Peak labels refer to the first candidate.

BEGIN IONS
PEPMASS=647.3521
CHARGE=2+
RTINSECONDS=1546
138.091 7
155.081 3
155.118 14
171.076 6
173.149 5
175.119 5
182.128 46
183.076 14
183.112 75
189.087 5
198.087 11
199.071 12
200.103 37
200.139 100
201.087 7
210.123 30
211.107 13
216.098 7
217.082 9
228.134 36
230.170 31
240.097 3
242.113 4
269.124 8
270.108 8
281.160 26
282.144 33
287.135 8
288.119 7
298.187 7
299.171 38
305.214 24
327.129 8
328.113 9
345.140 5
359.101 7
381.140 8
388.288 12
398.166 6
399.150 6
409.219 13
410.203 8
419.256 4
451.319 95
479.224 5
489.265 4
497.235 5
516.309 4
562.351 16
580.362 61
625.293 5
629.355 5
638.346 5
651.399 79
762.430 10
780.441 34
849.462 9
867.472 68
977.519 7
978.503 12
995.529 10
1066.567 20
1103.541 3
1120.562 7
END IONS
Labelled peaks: 451.319 y1; 580.362 y2; 651.399 y3; 780.441 y4; 867.472 y5; 995.529 y6; 1066.567 y7; 228.134 b2; 299.171 b3; 562.351 y2-H2O; 762.430 y4-H2O; 849.462 y5-H2O; 977.519 y6-H2O; 978.503 y6-NH3; 489.265 y6-H2O++; 210.123 b2-H2O; 211.107 b2-NH3; 281.160 b3-H2O; 282.144 b3-NH3; 409.219 b4-H2O; 410.203 b4-NH3; 497.235 b5-NH3; 625.293 b6-H2O; 200.139 a2; 638.346 precursor-H2O++; 183.076 internal-EA-H2O; 189.087 internal-SE-CO; 198.087 internal-QS-H2O; 199.071 internal-SE-H2O; 200.103 internal-AQ; 201.087 internal-EA; 216.098 internal-QS; 217.082 internal-SE; 269.124 internal-AQS-H2O; 270.108 internal-SEA-H2O; 287.135 internal-AQS; 288.119 internal-SEA; 327.129 internal-QSE-H2O; 345.140 internal-QSE; 305.214 whole tag
Peptide call: QVAQSEAEK[TMTpro] - 99%
Molecular formula: C48[13C]7H93N13[15N]2O20 | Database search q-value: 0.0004 | Organism: Mus musculus

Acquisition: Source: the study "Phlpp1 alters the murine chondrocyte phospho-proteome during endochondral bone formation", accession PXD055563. The sample under study is from Mus musculus. Recorded for this sample: material: chondrocytes; extract: total protein (unenriched); fraction: 05. enzyme=trypsin. Source instrument: Orbitrap Fusion Lumos.